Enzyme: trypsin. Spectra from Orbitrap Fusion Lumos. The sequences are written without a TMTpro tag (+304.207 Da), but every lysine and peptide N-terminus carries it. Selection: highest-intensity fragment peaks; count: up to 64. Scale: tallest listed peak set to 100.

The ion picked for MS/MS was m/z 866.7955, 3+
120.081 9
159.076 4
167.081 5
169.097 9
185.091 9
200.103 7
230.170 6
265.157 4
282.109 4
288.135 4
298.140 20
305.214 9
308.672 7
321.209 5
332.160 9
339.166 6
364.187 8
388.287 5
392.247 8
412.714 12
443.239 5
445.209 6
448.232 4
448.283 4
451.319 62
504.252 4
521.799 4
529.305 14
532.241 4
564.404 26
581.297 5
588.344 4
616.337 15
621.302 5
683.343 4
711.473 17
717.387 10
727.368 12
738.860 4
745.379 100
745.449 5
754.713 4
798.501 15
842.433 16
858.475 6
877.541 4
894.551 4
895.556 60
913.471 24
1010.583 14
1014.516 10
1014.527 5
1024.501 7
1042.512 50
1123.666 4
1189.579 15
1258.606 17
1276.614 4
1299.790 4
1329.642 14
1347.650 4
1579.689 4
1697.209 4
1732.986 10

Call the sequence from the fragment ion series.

For precursor m/z 866.7955 and charge 3+: neutral mass 2597.365 Da.

Here is the y series, read from the C-terminus and starting from water plus a proton (19.018):
y1 451.319: +432.301 = K(+304.21)
y2 564.404: +113.085 = L/I
y3 711.473: +147.069 = F
y4 798.501: +87.028 = S
y5 895.556: +97.055 = P
y6 1010.583: +115.027 = D
y7 1123.666: +113.083 = L/I
Remainder from the last y ion to MH+: 1474.71 = an unresolved gap

b series | from N-terminus | start H+ (1.007):
b1 392.247: +391.240 = S with the terminal +304.21
b2 529.305: +137.058 = H
b3 616.337: +87.032 = S
b4 745.379: +129.042 = E
b5 842.433: +97.054 = P
b6 913.471: +71.038 = A
b7 1042.512: +129.041 = E
b8 1189.579: +147.067 = F
b9 1276.614: +87.035 = S
b10 1347.650: +71.036 = A

From b 1347.650, y 1123.666 and the neutral mass: 128.06 = Q

Calculated mass 2597.362 Da; matched peptide SHSEPAEFSAQLDPSFIK. The steps do not tell L from I, so the letters chosen there are not shown by the ladders.

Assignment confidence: high, 99%
Annotated peaks:
ion	m/z
y1	451.32
y2	564.40
y3	711.47
y4	798.50
y5	895.56
y5(2+)	448.28
y6	1010.58
y7	1123.67
b1	392.25
b2	529.31
b2(2+)	265.16
b3	616.34
b3(2+)	308.67
b4	745.38
b5	842.43
b6	913.47
b7	1042.51
b8	1189.58
b9	1276.61
b10	1347.65
y5-H2O	877.54
b4-H2O	727.37
b4-H2O(2+)	364.19
b5-H2O(2+)	412.71
b6-H2O(2+)	448.23
b7-H2O	1024.50
b9-H2O	1258.61
b10-H2O	1329.64
a3	588.34
a4	717.39
a7	1014.52
internal SA	159.08
internal PS-H2O	167.08
internal PA	169.10
internal PS	185.09
internal AQ	200.10
internal EPA	298.14
internal PSF	332.16
internal PAEF	445.21
internal PAEFS	532.24
immonium F	120.08
tag ion	305.21